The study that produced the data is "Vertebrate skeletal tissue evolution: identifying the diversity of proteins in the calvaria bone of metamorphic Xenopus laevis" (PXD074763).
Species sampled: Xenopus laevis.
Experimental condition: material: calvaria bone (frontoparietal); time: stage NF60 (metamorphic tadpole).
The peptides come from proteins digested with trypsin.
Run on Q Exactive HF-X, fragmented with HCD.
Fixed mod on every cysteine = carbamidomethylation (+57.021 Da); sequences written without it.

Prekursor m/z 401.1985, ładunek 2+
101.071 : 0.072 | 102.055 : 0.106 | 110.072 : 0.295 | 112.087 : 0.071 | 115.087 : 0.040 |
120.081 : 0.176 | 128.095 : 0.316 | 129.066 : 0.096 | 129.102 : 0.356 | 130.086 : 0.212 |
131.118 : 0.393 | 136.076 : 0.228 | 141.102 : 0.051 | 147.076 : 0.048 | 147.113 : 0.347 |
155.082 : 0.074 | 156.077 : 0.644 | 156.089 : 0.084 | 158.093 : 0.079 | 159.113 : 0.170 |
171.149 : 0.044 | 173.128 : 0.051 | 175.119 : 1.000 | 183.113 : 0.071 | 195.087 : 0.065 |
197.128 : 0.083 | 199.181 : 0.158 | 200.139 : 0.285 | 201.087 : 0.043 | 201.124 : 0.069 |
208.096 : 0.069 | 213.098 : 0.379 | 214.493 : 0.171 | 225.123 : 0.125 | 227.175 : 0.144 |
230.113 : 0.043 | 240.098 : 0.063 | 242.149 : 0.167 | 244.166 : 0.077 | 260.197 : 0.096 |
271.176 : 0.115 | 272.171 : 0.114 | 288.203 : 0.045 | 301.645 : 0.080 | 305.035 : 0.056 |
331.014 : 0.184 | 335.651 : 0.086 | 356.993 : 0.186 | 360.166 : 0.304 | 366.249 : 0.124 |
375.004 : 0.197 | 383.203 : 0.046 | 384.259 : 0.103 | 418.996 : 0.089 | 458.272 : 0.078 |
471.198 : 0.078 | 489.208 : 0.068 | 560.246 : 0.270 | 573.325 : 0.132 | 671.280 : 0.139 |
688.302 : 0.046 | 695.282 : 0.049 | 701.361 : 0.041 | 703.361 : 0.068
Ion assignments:
Q immonium 101.071
E immonium 102.055
H immonium 110.072
F immonium 120.081
y(1)+ 156.077
y(2)-H2O+ 195.087
y(2)+ 213.098
b(2)-NH3+ 225.123
b(2)+ 242.149
y(6)-H2O++ 335.651
y(3)+ 360.166
y(4)-H2O+ 471.198
y(4)+ 489.208
y(5)+ 560.246
y(6)-NH3+ 671.280
y(6)+ 688.302
Call: LQAEFGH - confident, 99%
Molecular formula: C36H52N10O11
Calculated mass: 800.3817 Da
Matched intensity: 31%
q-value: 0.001
Peptide ends: one end was not made by the enzyme